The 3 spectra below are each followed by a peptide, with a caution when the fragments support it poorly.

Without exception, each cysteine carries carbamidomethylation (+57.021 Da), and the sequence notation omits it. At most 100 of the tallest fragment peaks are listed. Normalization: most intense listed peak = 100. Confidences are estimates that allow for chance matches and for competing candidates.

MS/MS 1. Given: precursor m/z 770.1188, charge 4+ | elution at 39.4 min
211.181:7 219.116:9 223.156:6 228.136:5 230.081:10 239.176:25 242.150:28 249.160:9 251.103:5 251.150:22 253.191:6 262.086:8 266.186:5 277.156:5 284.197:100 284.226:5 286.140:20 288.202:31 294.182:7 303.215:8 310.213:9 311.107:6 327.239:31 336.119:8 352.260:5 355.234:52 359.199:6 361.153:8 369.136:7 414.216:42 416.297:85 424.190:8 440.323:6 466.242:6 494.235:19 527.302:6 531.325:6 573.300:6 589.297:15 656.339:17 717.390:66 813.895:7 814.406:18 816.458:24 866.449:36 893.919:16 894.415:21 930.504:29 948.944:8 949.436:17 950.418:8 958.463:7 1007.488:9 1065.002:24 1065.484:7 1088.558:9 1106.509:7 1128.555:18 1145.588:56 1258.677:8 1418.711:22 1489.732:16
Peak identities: y2 = 303.22, y3 = 416.30, y4 = 531.33, y6 = 717.39, y6++ = 359.20, y7 = 816.46, y8 = 930.50, y10 = 1088.56, y11 = 1145.59, y11++ = 573.30, y12 = 1258.68, y13 = 1418.71, y14 = 1489.73, y15++ = 813.90, y16++ = 893.92, y18++ = 1007.49, b3 = 284.20, b4 = 355.23, y11-NH3 = 1128.56, y17-H2O++ = 948.94, y17-NH3++ = 949.44, b3-H2O = 266.19, b20-H2O++ = 1065.48, a4 = 327.24, internal VQ = 228.14, internal ALG = 242.15, internal M[+15.9949]N = 262.09, internal LGD = 286.14, internal YM[+15.9949] = 311.11, internal GDY = 336.12, internal M[+15.9949]NV = 361.15, internal CHA = 369.14, y16++ M+1 = 894.42
Sequence: GLLALGDYM[+15.9949]NVQCHACIGGTNVGEDIRK
Reliability: 99%
Molecular formula: C128H209N39O43S3; Theoretical neutral mass: 3076.4529 Da; Mass error: -2.2 ppm; Matched intensity: 65%; Protein match: Eukaryotic initiation factor 4A-III (EIF4A3, P38919); Measured neutral mass: 3076.446 Da

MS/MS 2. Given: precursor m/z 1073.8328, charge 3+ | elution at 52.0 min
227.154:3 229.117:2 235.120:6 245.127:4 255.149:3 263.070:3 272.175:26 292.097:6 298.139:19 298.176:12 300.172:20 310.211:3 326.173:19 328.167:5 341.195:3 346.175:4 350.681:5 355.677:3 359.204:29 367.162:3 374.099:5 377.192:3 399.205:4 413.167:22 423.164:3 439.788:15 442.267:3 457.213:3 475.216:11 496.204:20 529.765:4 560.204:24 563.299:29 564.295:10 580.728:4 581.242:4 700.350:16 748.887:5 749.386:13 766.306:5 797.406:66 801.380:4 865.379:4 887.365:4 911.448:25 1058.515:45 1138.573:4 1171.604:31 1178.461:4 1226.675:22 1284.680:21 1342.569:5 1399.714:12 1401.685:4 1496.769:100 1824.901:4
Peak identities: y3 = 359.20, y5 = 563.30, y6 = 700.35, y6++ = 350.68, y7 = 797.41, y7++ = 399.21, y8 = 911.45, y9 = 1058.52, y9++ = 529.77, y10 = 1171.60, y11 = 1284.68, y12 = 1399.71, y13 = 1496.77, y13++ = 748.89, b2 = 300.17, y2-NH3 = 245.13, y3-H2O = 341.20, a2 = 272.18, internal DI = 229.12, internal PH = 235.12, internal DM[+15.9949] = 263.07, internal SGM[+15.9949] = 292.10, internal PAE = 298.14, internal PDI = 326.17, internal PFT-H2O = 328.17, internal PFT = 346.18, internal PAED = 413.17, internal PFTE = 475.22, internal PAEDM[+15.9949] = 560.20
Sequence: LWPAEDM[+15.9949]PFTESGM[+15.9949]VPDILFNPHGFPSR
Reliability: 90%
Molecular formula: C147H211N35O43S2; Theoretical neutral mass: 3218.4841 Da; Mass error: -2.4 ppm; Matched intensity: 77%; Protein match: DNA-directed RNA polymerase I subunit RPA2 (POLR1B, Q9H9Y6); Measured neutral mass: 3218.477 Da

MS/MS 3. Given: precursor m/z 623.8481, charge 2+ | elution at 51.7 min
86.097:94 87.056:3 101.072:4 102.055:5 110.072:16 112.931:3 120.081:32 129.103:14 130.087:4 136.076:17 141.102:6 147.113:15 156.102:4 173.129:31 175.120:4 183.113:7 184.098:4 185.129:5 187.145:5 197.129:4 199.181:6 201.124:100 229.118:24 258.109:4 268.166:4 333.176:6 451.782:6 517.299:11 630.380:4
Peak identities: y1 = 147.11, y3 = 333.18, y5 = 517.30, y6 = 630.38, b2 = 229.12, y1-H2O = 129.10, y1-NH3 = 130.09, a2 = 201.12, internal IA = 185.13, immonium L/I = 86.10
Sequence: DISSTLIALADK
Reliability: 80%
Measured neutral mass: 1245.682 Da

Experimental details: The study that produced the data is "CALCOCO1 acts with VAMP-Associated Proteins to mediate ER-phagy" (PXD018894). Sample source (organism): Homo sapiens. The digest was prepared with trypsin. Note that the data were acquired on Q Exactive with HCD fragmentation.